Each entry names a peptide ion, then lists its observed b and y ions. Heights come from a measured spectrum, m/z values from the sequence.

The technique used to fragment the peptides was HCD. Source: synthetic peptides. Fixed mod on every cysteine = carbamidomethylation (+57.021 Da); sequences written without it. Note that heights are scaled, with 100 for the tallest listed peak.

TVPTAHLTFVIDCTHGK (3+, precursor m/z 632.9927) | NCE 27
201.123	22	b2
204.134	2	y2
341.193	2	y3
359.153	2	y6^2+
415.695	5	y7^2+
442.241	1	y4
465.229	2	y8^2+
602.271	5	y5
714.359	5	y12^2+
717.298	12	y6
749.877	5	y13^2+
800.401	5	y14^2+
830.383	13	y7
848.927	100	y15^2+
929.451	5	y8
1076.519	3	y9
1177.567	6	y10
1290.651	2	y11

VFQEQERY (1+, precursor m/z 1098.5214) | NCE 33
338.182	100	y2
375.203	55	b3
504.245	55	b4
595.283	92	y4
632.304	26	b5
761.346	34	b6
917.448	60	b7

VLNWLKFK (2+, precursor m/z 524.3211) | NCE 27
147.113	8	y1
213.160	40	b2
294.181	12	y2
327.203	14	b3
418.245	30	y6^2+
422.276	11	y3
474.787	39	y7^2+
513.282	5	b4
535.360	19	y4
626.366	4	b5
721.440	25	y5
835.482	100	y6
901.529	5	b7
948.567	15	y7

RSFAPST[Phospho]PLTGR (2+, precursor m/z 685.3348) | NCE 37
175.119	19	y1
232.140	7	y2
244.140	4	b2
333.188	8	y3
391.209	8	b3
462.246	18	b4
543.325	100	y5
559.299	5	b5
646.331	5	b6
908.424	2	y8

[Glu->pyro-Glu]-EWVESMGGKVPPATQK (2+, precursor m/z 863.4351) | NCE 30
147.113	21	y1
275.171	6	y2
376.219	11	y3
397.187	28	b3
447.256	2	y4
526.230	10	b4
544.309	10	y5
557.308	4	y11^2+
600.824	11	y12^2+
613.262	11	b5
641.362	100	y6
665.345	8	y13^2+
714.879	3	y14^2+
740.430	14	y7
744.302	3	b6
925.547	4	y9
982.568	22	y10
1085.508	28	b10
1113.609	9	y11
1182.561	6	b11
1200.641	8	y12
1329.683	4	y13
1350.651	4	b13

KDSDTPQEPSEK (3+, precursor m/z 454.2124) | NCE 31
147.113	57	y1
230.624	12	y4^2+
244.129	7	b2
276.155	12	y2
331.161	9	b3
363.187	20	y3
407.701	23	y7^2+
446.188	16	b4
458.225	7	y8^2+
460.240	100	y4
499.725	5	b9^2+
547.236	50	b5
589.283	25	y5
616.768	7	y11^2+
717.341	20	y6
772.347	32	b7
814.394	11	y7

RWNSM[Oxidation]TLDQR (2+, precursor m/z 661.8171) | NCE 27
175.119	3	y1
303.178	100	y2
905.430	3	b7
1020.457	55	b8
1148.515	1	b9

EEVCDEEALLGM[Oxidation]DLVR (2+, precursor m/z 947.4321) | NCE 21
175.119	14	y1
259.092	9	b2
274.187	7	y2
358.161	8	b3
387.271	3	y3
502.298	9	y4
518.192	4	b4
633.218	7	b5
649.334	7	y5
706.355	100	y6
762.261	7	b6
768.855	10	y13^2+
818.389	15	y14^2+
819.439	56	y7
891.304	10	b7
932.523	32	y8
962.341	16	b8
1003.560	24	y9
1075.425	24	b9
1132.603	14	y10
1188.509	22	b10
1245.530	2	b11
1261.646	8	y11
1376.673	10	y12
1392.566	2	b12
1536.703	10	y13
1620.677	2	b14
1635.772	2	y14
1719.745	3	b15

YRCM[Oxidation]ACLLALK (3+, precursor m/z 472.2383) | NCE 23
147.113	27	y1
222.663	4	y4^2+
240.605	4	b3^2+
260.197	18	y2
279.205	5	y5^2+
314.123	46	b4^2+
320.172	14	b2
331.234	42	y3
349.641	52	b5^2+
359.220	25	y6^2+
429.656	65	b6^2+
444.318	91	y4
480.202	18	b3
486.198	27	b7^2+
542.740	13	b8^2+
548.272	27	y9^2+
557.402	100	y5
578.259	14	b9^2+
626.322	29	y10^2+
627.238	20	b4
698.275	36	b5
717.433	86	y6
788.470	27	y7
858.306	22	b6
971.390	14	b7

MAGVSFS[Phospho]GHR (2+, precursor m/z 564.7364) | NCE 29
175.119	25	y1
203.085	69	b2
260.106	93	b3
312.178	5	y2
359.175	21	b4
369.199	23	y3
385.653	13	y6^2+
463.698	23	y8^2+
499.216	31	y9^2+
536.198	14	y4
683.266	13	y5
770.298	100	y6
869.367	6	y7
926.388	62	y8
997.425	30	y9

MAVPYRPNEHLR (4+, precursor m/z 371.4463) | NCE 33
175.119	23	y1
203.085	5	b2
213.135	4	y3^2+
288.203	13	y2
383.204	5	y6^2+
394.544	33	y9^3+
399.194	1	b10^3+
425.262	11	y3
461.254	9	y7^2+
542.786	61	y8^2+
554.305	2	y4
591.312	100	y9^2+
668.347	2	y5
765.400	17	y6

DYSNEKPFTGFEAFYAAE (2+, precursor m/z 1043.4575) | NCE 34
148.060	84	y1
219.098	100	y2
279.098	52	b2
290.135	28	y3
366.130	20	b3
453.198	35	y4
480.173	8	b4
541.743	1	b9^2+
570.254	8	b10^2+
600.266	5	y5
609.215	59	b5
643.788	19	b11^2+
671.304	3	y6
708.309	65	b12^2+
737.310	15	b6
743.828	39	b13^2+
800.346	3	y7
803.875	3	y14^2+
817.362	9	b14^2+
834.363	3	b7
934.412	2	b16^2+
981.431	13	b8
1082.479	10	b9
1139.500	21	b10
1286.569	9	b11
1415.611	4	b12
1486.649	6	b13